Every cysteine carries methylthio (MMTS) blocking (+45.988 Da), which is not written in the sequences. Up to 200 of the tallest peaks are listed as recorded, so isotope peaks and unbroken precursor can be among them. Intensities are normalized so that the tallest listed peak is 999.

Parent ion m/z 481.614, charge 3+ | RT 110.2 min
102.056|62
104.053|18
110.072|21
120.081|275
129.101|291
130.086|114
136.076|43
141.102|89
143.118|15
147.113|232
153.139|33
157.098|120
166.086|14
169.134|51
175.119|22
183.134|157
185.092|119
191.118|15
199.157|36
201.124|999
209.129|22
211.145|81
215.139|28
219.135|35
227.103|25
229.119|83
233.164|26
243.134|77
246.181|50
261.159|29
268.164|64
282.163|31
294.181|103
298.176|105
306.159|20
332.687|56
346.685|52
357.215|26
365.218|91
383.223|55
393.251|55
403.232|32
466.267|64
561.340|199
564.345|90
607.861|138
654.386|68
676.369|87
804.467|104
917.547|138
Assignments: y1 = 147.113; y2 = 294.181; y3 = 365.218; y5 = 561.340; y6 = 676.369; y7 = 804.467; y8 = 917.547; y10++ = 564.345; y11++ = 607.861; b2 = 229.119; y1-H2O = 129.101; y1-NH3 = 130.086; a2 = 201.124; int(SP-CO) = 157.098; int(SP) = 185.092; int(PL) = 211.145; int(PVA) = 268.164; int(ISP) = 298.176; int(LKD) = 357.215; Imm-F = 120.081
Rank 1: DISPLLKDPVAFK
Certainty: 99%
Other contenders: none in contention
Modified residues: none | Formula: C68H111N15O19 | Monoisotopic mass: 1441.8181 Da | Share of listed intensity explained: 73% | Backbone bonds with an ion: 9 of 12 | Source protein: adenine phosphoribosyltransferase (APRT, A0A8V0XQ57) | Position in protein: 42-54 | Taxon: Gallus gallus | Stretches of unproven order: D1-I2, P4-L5, P9-V10

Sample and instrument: Sample from Gallus gallus. Protease: trypsin. What were the spectra measured on? Q Exactive.